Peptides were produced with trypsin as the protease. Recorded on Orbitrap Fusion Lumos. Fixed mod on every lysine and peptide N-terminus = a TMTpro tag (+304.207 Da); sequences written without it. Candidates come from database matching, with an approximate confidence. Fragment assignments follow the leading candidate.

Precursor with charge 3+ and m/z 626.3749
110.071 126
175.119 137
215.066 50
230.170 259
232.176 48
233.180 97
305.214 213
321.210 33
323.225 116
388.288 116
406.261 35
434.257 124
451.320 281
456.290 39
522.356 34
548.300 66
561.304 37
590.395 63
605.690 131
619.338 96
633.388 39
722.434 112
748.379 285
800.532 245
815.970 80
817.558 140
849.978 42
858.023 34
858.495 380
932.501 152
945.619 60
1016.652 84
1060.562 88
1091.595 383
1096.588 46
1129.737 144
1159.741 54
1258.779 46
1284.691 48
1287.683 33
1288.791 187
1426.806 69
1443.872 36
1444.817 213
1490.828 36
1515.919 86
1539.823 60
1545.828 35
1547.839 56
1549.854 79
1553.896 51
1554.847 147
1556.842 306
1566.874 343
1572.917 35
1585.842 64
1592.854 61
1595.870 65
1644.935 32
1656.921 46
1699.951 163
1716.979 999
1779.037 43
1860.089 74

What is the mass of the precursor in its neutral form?
1876.103 Da = 3 × (m/z − 1.00728).

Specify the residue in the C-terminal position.
K (lysine).

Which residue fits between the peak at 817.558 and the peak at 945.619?
The interval measures 128.061 and matches glutamine (Q), residue mass 128.059.

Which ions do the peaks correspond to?
  305.214 cleaved tag
  406.261 a1
  434.257 b1
  451.320 y1
  548.300 b2
  590.395 y2-NH3
  619.338 b3
  722.434 y10^2
  748.379 b4
  800.532 y4-NH3
  817.558 y4
  932.501 b6
  945.619 y5
  1016.652 y6
  1060.562 b7
  1129.737 y7
  1258.779 y8
  1426.806 b10
  1443.872 y10

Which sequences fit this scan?
1. ENAELAQPLRK [near certain]